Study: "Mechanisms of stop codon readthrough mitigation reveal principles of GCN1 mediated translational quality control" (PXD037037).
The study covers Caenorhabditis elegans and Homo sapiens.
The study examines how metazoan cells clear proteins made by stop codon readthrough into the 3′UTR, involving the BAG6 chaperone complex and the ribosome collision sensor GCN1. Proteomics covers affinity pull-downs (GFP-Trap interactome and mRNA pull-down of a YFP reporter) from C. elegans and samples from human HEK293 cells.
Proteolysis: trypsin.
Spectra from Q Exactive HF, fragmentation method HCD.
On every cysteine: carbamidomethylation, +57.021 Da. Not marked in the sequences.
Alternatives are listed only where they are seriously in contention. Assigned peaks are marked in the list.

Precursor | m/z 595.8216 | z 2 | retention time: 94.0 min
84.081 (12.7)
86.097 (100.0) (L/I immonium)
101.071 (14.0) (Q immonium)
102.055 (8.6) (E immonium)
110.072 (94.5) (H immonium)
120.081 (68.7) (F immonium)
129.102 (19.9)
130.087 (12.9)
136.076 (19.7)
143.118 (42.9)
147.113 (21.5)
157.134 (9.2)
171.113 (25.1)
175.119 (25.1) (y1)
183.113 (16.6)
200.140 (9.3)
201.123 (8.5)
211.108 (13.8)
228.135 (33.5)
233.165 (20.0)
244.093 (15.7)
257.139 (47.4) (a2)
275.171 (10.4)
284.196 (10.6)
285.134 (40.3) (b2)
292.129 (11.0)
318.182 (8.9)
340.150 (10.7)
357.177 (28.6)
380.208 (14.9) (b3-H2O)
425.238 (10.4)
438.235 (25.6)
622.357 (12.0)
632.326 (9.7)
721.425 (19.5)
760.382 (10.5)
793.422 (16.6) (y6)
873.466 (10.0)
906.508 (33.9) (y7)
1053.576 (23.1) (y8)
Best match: HFITFEQLR
Est. probability: 99%
Modified residues: none
Molecular formula: C56H83N15O14
Precursor mass error: +3.6 ppm
Share of listed intensity explained: 51%
Bond coverage: 4 of 8
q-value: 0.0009
Protein match: 4-coumarate--CoA ligase (acs-14, Q19339)
Position in protein: 46-54
Protein's organism: Caenorhabditis elegans
Order taken from the database: T4-L8